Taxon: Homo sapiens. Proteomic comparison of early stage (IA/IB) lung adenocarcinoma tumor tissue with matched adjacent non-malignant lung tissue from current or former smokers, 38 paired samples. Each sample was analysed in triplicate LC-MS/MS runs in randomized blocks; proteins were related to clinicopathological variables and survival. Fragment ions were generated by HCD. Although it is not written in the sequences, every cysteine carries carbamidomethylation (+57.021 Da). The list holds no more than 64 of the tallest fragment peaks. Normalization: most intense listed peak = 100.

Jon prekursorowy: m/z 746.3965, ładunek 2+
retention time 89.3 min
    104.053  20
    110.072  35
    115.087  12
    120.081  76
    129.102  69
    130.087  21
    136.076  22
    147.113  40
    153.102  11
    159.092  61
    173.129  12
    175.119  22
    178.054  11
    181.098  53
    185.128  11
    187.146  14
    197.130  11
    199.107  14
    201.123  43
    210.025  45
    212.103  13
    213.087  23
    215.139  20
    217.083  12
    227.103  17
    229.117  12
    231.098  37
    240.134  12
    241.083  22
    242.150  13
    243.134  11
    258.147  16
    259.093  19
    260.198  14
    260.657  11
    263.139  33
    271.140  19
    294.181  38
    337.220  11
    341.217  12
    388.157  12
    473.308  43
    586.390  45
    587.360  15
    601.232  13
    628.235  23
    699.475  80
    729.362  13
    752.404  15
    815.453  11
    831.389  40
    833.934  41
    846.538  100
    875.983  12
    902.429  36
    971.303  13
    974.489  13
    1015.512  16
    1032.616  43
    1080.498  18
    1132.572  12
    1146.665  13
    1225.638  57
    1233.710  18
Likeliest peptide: EESNWFIINVIK (99%)
Mods: none | Molecular formula: C70H106N16O20 | Precursor error: +1.0 ppm | Share of listed intensity explained: 44% | Cleavages seen: 9 of 11 | From protein: Prenylcysteine oxidase 1 (PCYOX1, Q9UHG3) | Position in protein: 129-140 | Organism: Homo sapiens
Labelled peaks:
120.081,Imm-F
129.102,y1-H2O
130.087,y1-NH3
147.113,y1
159.092,Imm-W
231.098,a2
241.083,b2-H2O
259.093,b2
260.198,y2
341.217,int IIN
473.308,y4
586.390,y5
628.235,b5-H2O
699.475,y6
846.538,y7
1032.616,y8
1146.665,y9
1233.710,y10